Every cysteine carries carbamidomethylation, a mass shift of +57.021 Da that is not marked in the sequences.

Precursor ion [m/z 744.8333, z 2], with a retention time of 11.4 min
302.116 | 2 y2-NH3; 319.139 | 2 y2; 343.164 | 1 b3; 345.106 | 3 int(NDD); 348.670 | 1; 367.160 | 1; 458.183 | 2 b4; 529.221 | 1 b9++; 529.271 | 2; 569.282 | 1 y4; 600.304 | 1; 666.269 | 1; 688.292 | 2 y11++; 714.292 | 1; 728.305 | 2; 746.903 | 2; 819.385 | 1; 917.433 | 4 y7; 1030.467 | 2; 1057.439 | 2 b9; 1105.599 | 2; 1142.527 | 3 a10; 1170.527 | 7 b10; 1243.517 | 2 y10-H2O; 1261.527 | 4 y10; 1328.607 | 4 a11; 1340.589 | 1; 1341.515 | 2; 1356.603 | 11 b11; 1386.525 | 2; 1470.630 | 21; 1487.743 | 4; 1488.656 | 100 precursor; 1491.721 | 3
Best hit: INDDNPNHHLWN
Conf.: 0.99
Other possibilities: none
Calculated monoisotopic mass: 1487.6542 Da
Mass error: -1.4 ppm
Matched intensity: 76%
Taxon: Akkermansia muciniphila
Precursor neutral mass: 1487.652 Da
Peptide ends: one end was not made by the enzyme

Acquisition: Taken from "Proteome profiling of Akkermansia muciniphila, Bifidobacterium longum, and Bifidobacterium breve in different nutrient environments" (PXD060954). Organism of origin: Akkermansia muciniphila ATCC BAA-835. Peptides were produced with trypsin as the protease. Analysis was carried out on timsTOF Pro.